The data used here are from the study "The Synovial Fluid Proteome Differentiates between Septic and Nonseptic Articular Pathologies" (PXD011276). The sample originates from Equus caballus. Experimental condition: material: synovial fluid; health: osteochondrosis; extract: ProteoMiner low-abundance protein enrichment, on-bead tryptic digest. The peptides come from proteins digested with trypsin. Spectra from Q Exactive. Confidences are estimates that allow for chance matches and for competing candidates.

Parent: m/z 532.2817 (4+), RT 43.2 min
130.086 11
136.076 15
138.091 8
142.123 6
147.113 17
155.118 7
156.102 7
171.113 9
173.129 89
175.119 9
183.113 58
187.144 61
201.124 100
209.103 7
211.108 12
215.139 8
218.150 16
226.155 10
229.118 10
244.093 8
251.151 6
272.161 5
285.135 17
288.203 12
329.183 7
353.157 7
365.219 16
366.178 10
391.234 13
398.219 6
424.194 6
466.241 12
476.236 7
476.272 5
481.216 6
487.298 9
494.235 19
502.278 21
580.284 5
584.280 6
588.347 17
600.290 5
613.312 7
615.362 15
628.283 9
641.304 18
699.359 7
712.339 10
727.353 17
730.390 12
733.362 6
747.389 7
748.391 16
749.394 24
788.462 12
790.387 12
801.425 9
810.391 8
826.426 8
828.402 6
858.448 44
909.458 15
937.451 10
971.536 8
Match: EVVTNHAGFVTIGADLHFAK
Confidence: 0.99
Modifications: none | Chemical formula: C97H148N26O28 | Monoisotopic mass: 2125.0956 Da | Share of listed intensity explained: 43% | From protein: Phospholipid transfer protein (PLTP, F7CR03) | Location: 498-517 | Species: Equus caballus | Residues the ladder does not order: E1-V2, V3-T11
Peak identities:
- a2, 201.124
- y3^2, 183.113
- y8, 858.448
- y4, 502.278
- y1, 147.113
- y2, 218.150
- y3, 365.219
- y5, 615.362
- b8-18, 790.387
- y6, 730.390
- b2-18, 211.108
- y1-17, 130.086
- b2, 229.118
- int(DLH), 366.178
- b9-18, 937.451
- y7, 801.425
- y9, 971.536
- int(GAD), 244.093
- int(TNH), 353.157
- int(TNHA), 424.194
- int(LHF), 398.219
- b7-18, 733.362
- int(TIG), 272.161